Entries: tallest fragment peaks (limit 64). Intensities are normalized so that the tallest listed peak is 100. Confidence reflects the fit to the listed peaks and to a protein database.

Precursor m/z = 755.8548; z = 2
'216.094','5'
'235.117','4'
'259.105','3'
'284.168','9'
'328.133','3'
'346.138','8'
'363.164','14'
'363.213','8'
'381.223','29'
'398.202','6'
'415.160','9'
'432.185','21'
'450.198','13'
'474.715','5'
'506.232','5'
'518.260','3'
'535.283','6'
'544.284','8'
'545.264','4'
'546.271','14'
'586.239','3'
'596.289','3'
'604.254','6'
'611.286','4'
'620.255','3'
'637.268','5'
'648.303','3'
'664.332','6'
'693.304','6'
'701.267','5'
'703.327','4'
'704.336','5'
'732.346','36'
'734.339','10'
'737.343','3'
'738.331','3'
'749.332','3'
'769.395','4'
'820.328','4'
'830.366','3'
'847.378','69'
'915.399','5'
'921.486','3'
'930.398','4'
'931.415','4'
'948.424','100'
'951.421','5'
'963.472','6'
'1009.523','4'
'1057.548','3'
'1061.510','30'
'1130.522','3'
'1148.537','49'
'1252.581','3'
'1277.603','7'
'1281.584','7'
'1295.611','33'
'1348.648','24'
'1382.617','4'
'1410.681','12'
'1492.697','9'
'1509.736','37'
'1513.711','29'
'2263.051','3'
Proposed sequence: SQFSLTN[+0.9840]GMYPHK (very strong)
Modifications: deamidation on N7
Theoretical neutral mass: 1509.6922 Da
Matched intensity: 64%
Backbone bonds with an ion: 9 of 12
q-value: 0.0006
Organism: Mus musculus
Stretches of unproven order: S1-Q2, G8-M9, H12-K13
Explained peaks: 216.094 = b2 | 235.117 = internal PH | 284.168 = y2 | 346.138 = b3-17 | 363.164 = b3 | 363.213 = y3-18 | 381.223 = y3 | 432.185 = b4-18 | 450.198 = b4 | 474.715 = y8(2+) | 544.284 = y4 | 545.264 = b5-18 | 648.303 = y11(2+) | 664.332 = b6 | 703.327 = y12-18(2+) | 732.346 = y6 | 830.366 = y7-17 | 847.378 = y7 | 930.398 = y8-18 | 931.415 = y8-17 | 948.424 = y8 | 1061.510 = y9 | 1130.522 = y10-18 | 1148.537 = y10 | 1277.603 = y11-18 | 1295.611 = y11

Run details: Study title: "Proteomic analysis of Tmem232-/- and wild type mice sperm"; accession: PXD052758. Sample source (organism): Mus musculus. The sample: material: sperm from caudal epididymis; time: 8 weeks old; multiplexed genotypes: Tmem232 knockout and wild type. Cleavage enzyme: trypsin. Measurements were performed with timsTOF Pro as the instrument. Charge deconvolution was applied to those fragments whose charge was readable.